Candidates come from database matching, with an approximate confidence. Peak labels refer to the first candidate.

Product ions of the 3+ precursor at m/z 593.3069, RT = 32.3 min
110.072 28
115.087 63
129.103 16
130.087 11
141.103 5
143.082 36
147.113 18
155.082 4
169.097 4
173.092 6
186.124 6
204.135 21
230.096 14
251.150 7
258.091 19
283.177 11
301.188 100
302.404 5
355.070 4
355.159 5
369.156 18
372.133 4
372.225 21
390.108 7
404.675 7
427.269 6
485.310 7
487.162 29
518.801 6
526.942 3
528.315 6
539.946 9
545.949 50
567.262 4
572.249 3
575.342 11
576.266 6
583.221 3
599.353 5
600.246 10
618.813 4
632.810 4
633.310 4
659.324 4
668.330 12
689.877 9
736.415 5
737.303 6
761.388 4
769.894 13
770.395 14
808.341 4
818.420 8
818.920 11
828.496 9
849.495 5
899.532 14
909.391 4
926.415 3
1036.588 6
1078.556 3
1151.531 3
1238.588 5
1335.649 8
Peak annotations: 110.072 (immonium H); 115.087 (a2); 129.103 (y1-H2O); 130.087 (y1-NH3); 141.103 (int AP-CO); 143.082 (b2); 147.113 (y1); 155.082 (int PG); 169.097 (int AP); 173.092 (int AT); 186.124 (y2-H2O); 204.135 (y2); 230.096 (int PC(cam)-CO); 251.150 (int LH); 258.091 (int PC(cam)); 283.177 (y3-H2O); 301.188 (y3); 372.133 (int PC(cam)N); 372.225 (y4); 390.108 (int C(cam)ND); 427.269 (int K(gg)LA); 485.310 (y5); 487.162 (int PC(cam)ND); 518.801 (y9++); 528.315 (int ATK(gg)L); 545.949 (y14+++); 575.342 (y10++); 600.246 (int PC(cam)NDL); 689.877 (y12++); 737.303 (int PC(cam)NDLH); 769.894 (y13++); 770.395 (y13++ isotope); 818.420 (y14++); 818.920 (y14++ isotope); 828.496 (y7); 899.532 (y8); 1036.588 (y9)
Putative peptide: AAPC(cam)NDLHATK(gg)LAPGK
How sure: secure, 99%
Other possibilities: none
PTMs: carbamidomethylation on C4 and a diglycine remnant of ubiquitin on K11; Calculated mass: 1776.8941 Da; Matched intensity: 81%; Bonds covered: 12 of 15; From protein: Serine/threonine-protein kinase pim-1 (PIM1, P11309)

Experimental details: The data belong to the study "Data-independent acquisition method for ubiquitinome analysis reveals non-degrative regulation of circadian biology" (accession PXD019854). Organism of origin: Homo sapiens. Experimental condition: strain: U2OS; material: cells; treatment: MG132 (proteasome inhibitor); dose: 10 µM; time: 4 h; medium: DMEM with 10% fetal bovine serum; extract: diGly (K-ε-GG) antibody enrichment; fraction: pool P2. Digestion was done with trypsin. The instrument was Q Exactive, and the fragmentation method was HCD.